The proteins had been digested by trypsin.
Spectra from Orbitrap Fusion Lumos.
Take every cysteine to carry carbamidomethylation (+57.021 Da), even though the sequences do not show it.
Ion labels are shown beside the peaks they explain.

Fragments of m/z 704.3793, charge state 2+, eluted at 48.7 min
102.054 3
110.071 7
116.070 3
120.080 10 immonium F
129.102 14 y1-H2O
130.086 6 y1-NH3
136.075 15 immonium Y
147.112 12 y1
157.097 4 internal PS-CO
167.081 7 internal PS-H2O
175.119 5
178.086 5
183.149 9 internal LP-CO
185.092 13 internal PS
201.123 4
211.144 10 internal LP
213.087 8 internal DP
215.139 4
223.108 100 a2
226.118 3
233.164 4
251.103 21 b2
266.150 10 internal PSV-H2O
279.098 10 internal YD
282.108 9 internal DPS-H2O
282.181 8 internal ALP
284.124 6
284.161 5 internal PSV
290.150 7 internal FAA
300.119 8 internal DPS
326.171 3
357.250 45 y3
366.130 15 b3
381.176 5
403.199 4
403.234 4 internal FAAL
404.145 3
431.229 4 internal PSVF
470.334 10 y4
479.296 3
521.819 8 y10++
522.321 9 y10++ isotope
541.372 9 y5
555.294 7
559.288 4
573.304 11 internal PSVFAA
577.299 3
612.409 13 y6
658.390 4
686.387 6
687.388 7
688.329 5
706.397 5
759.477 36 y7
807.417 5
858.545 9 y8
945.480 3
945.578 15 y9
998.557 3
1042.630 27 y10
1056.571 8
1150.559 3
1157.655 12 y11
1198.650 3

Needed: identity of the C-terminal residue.
The residue is lysine (K).

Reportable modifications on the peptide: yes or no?
No, none.

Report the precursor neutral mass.
M = (m/z − 1.00728) × 2 = 1406.744 Da.

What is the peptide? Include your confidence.
* SYDPSVFAALPIK, confident, 99%

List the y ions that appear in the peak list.
y1, y3, y4, y5, y6, y7, y8, y9, y10 and y11.

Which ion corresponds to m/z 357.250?
m/z 357.250 is due to y3, that is, the last 3 residues (PIK), charge 1+.